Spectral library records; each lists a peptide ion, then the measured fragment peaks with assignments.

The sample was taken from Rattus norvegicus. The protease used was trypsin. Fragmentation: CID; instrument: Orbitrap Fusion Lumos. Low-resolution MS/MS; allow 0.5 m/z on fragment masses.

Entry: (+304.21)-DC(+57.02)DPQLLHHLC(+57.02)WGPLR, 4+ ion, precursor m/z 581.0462
226.11, 3
420.36, 5 <b1>
442.31, 4 <y4>
451.44, 5
452.25, 2
460.78, 2
487.07, 2
489.25, 3
500.37, 2
510.45, 2
511.93, 2
517.30, 3
519.90, 5 <y8^2>
531.48, 9
537.25, 3
543.14, 100 <y13^3>
544.25, 5
545.23, 3
547.53, 5
548.59, 2
552.43, 3
554.03, 3
559.65, 2
562.17, 2
563.25, 14 <b2-NH3>
564.21, 2 <b2-NH3+i>
565.40, 4
566.54, 2
568.42, 2
569.44, 4
572.07, 10
588.44, 3 <y9^2>
616.11, 2
617.98, 2
628.35, 6 <y5>
629.28, 2 <y5+i>
634.78, 3
642.50, 2
645.00, 10 <y10^2>
646.19, 4
662.39, 2
687.28, 4
694.29, 3
695.30, 48 <b3>
696.24, 11 <b3+i>
697.14, 2
701.55, 20 <y11^2>
702.53, 3
711.01, 6
716.43, 3
721.12, 2
722.05, 2
723.05, 2
756.70, 5
757.56, 3
765.57, 4 <y12^2>
788.35, 4 <y6>
789.32, 2 <y6+i>
796.62, 3
814.13, 18 <y13^2>
815.06, 2
901.43, 2
920.40, 2 <b5>
1038.54, 2 <y8>
Probability correct: 0.99

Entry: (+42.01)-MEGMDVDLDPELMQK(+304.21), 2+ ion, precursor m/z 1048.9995
433.23, 7 <y1-H2O>
451.38, 12 <y1>
452.24, 4 <y1+i>
491.18, 6 <b4>
579.37, 9 <y2>
606.17, 8 <b5>
607.30, 5
647.21, 8
648.21, 4
705.28, 17 <b6>
706.24, 11
710.43, 12 <y3>
711.46, 5 <y3+i>
820.33, 10 <b7>
821.42, 11
823.50, 9 <y4>
824.41, 5 <y4+i>
833.08, 4
834.60, 4
857.55, 4
875.39, 11
876.37, 9
877.49, 4
878.87, 5
894.23, 4
898.50, 5
913.35, 5
933.35, 13 <b8>
934.38, 13
935.46, 4
941.33, 4
950.76, 4
951.51, 4
953.48, 4
959.45, 4
960.54, 7
963.16, 6
969.44, 8
977.46, 9
978.55, 7
995.46, 21
996.46, 7
1002.05, 11
1003.20, 4
1005.44, 6
1013.48, 47
1014.54, 10
1020.16, 4
1022.68, 5
1025.43, 5
1029.14, 6
1030.66, 9
1031.48, 100
1032.45, 13
1033.51, 4
1040.45, 6
1119.60, 4
1164.62, 20 <y7>
1165.67, 25
1278.75, 5
1388.54, 5
1392.72, 10 <y9>
1393.73, 15
1519.60, 7
Probability correct: 0.99

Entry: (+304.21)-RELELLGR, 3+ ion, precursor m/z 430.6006
158.11, 6 <y1-NH3>
175.13, 10 <y1>
231.25, 7 <b1^2>
232.16, 9 <y2>
281.68, 11
295.72, 9 <b2^2>
323.27, 8
342.99, 7
345.22, 17 <y3>
347.30, 6
352.21, 6 <b3^2>
395.46, 6
402.87, 5
409.81, 6
410.94, 7
416.77, 29 <b4^2>
418.25, 15
419.39, 10
421.60, 14
424.78, 18 <parent-H2O^3>
451.56, 9
458.27, 33 <y4>
459.31, 7 <y4+i>
463.25, 5
473.40, 15 <b5^2>
484.70, 21
512.96, 9
515.94, 9
520.44, 14
521.64, 6
522.41, 19
529.89, 27 <b6^2>
531.04, 6
556.54, 13
557.60, 7
558.43, 38 <b7^2>
559.36, 11
565.09, 80
566.01, 65
567.17, 85
568.02, 100
569.14, 13
572.37, 5 <b2-H2O>
573.36, 18 <b2-NH3>
578.98, 10
580.04, 15
581.06, 14
581.77, 8
582.45, 13
587.36, 16 <y5>
610.36, 6
681.41, 5
685.47, 6 <b3-H2O>
686.47, 8 <b3-NH3>
698.39, 7
699.39, 9
700.35, 18 <y6>
701.36, 10 <y6+i>
702.41, 6
703.41, 10 <b3>
704.44, 11
705.41, 8
815.47, 7 <b4-NH3>
829.49, 5 <y7>
Probability correct: 0.99

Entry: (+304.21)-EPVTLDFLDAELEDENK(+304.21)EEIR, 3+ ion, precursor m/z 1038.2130
406.35, 5 <a1>
434.28, 42 <b1>
435.21, 8 <b1+i>
546.58, 9
548.38, 6
602.54, 8
611.54, 42 <y7^2>
630.38, 17 <b3>
668.93, 11 <y8^2>
731.44, 8 <b4>
790.12, 19 <y10^2>
844.57, 8 <b5>
890.18, 72 <y12^2>
891.01, 14
901.43, 7
947.42, 7 <y13^2>
959.56, 37 <b6>
960.53, 21 <b6+i>
979.57, 7
988.60, 6
1002.47, 6
1020.47, 17
1077.87, 36 <y15^2>
1078.65, 8
1092.65, 7 <y6>
1106.59, 8 <b7>
1135.31, 6 <y16^2>
1191.88, 6 <y17^2>
1221.68, 13 <y7>
1222.69, 7 <y7+i>
1242.55, 16 <y18^2>
1284.55, 8
1331.75, 11
1334.71, 30 <b9>
1335.70, 21 <b9+i>
1336.70, 18 <y8>
1337.69, 7 <y8+i>
1340.56, 100 <y20^2>
1341.32, 34
1349.19, 13
1405.06, 6
1405.73, 6 <b10>
1413.56, 26 <b19^2>
1414.28, 7
1441.62, 6
1442.55, 9
1465.79, 9 <y9>
1466.79, 6 <y9+i>
1468.03, 13
1468.85, 11
1470.06, 20 <b20^2>
1470.90, 18
1476.97, 67
1477.99, 48
1479.03, 64
1479.71, 33
1480.36, 35
1535.77, 6
1578.85, 7 <y10>
1579.85, 6 <y10+i>
1778.93, 8 <y12>
1779.85, 7 <y12+i>
1891.84, 8 <b14>
1892.92, 10 <b14+i>
Probability correct: 0.99